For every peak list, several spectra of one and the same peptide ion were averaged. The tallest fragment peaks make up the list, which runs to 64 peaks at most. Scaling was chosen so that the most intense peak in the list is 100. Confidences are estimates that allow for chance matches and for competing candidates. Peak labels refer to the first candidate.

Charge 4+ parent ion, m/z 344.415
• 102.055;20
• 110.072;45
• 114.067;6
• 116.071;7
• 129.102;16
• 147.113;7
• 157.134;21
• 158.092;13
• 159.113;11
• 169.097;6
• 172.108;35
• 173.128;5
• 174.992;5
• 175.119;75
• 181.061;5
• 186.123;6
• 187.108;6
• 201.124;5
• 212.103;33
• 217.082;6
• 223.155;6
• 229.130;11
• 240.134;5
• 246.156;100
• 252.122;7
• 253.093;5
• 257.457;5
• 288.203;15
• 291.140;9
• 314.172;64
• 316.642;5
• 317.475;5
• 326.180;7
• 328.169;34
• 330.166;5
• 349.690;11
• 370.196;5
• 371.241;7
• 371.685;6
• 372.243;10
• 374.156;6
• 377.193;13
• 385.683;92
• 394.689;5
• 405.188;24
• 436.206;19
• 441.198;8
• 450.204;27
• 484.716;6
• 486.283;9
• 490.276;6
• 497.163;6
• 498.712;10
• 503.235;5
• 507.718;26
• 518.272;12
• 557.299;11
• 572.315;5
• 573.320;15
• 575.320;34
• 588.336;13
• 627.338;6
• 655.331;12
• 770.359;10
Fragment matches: 175.119 = y1+ +R, 246.156 = y2+ +A, 172.108 = y3++ +P, 212.103 = b4++, 394.689 = b7++ +LHD, 158.092 = y1-NH3+, 229.130 = y2-NH3+, 326.180 = y3-NH3+, 405.188 = b4-H2O+, 518.272 = b5-H2O+, 655.331 = b6-H2O+, 328.169 = b6-H2O++, 770.359 = b7-H2O+, 385.683 = b7-H2O++, 450.204 = b8-H2O++, 507.718 = b9-H2O++, 102.055 = a1+, 169.097 = int. PA, 253.093 = int. HD, 497.163 = int. HDED, 503.235 = int. HLHD, 110.072 = immonium H
ID: EGVHLHDEDPAR
Assignment confidence: strong
Close rivals: none
Chemical formula: C57H87N19O21; Share of listed intensity explained: 58%; Cleavages seen: 5 of 11; Order not fixed by the main ion series: E1-H4, L5-D7, E8-D9

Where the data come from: Origin (species): Escherichia coli. Fragmentation | HCD.